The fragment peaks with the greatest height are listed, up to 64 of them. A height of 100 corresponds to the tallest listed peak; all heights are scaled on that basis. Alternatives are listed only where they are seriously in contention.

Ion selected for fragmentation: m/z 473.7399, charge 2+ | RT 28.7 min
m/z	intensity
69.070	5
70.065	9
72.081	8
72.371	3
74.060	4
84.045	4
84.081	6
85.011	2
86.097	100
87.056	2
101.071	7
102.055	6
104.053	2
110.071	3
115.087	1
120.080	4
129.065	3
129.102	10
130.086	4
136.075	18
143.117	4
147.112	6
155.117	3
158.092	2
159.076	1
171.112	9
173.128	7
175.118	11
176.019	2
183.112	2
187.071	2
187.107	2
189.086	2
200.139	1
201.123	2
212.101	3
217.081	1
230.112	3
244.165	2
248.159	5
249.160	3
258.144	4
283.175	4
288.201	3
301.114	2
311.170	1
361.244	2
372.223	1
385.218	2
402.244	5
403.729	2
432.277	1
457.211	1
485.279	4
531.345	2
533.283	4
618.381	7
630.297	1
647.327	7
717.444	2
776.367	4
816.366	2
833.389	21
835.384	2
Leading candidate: IGENMNIR 99%
Formula: C38H67N13O13S | Calculated monoisotopic mass: 945.4702 Da | Precursor error: -5.2 ppm | Matched intensity: 54% | Observed mass: 945.465 Da
Fragment matches:
m/z 84.045: imm E-H2O
m/z 86.097: imm L/I
m/z 87.056: imm N
m/z 102.055: imm E
m/z 104.053: imm M
m/z 143.117: a2
m/z 158.092: y1-NH3
m/z 159.076: internal GE-CO
m/z 171.112: b2
m/z 175.118: y1
m/z 187.071: internal GE
m/z 288.201: y2
m/z 301.114: internal GEN
m/z 385.218: y3-NH3
m/z 402.244: y3
m/z 533.283: y4
m/z 630.297: y5-NH3
m/z 647.327: y5
m/z 776.367: y6
m/z 816.366: y7-NH3
m/z 833.389: y7
Further peaks fit a co-eluting peptide: GATVSVALTK, charge 2, m/z 473.78; its peaks: b2 129.065, y1 147.112, b3 230.112, y2 248.159, y3 361.244, y4 432.277, y5 531.345, y6 618.381, y7 717.444

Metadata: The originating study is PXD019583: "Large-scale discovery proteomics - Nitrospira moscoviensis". Origin (species): Nitrospira moscoviensis. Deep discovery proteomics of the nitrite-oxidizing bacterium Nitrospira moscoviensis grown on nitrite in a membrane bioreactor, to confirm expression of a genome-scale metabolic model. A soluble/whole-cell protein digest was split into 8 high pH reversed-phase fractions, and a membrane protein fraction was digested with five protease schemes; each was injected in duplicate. Sample details: run type: fraction series; strain: M-1; genome: NZ_CP011801.1; material: cells; medium: NOB mineral salts medium with nitrite; setting: membrane bioreactor, steady state; extract: soluble protein fraction, high pH reversed-phase fractionated; fraction: high pH fraction 3. The enzyme used for digestion was trypsin. Measured on Q Exactive.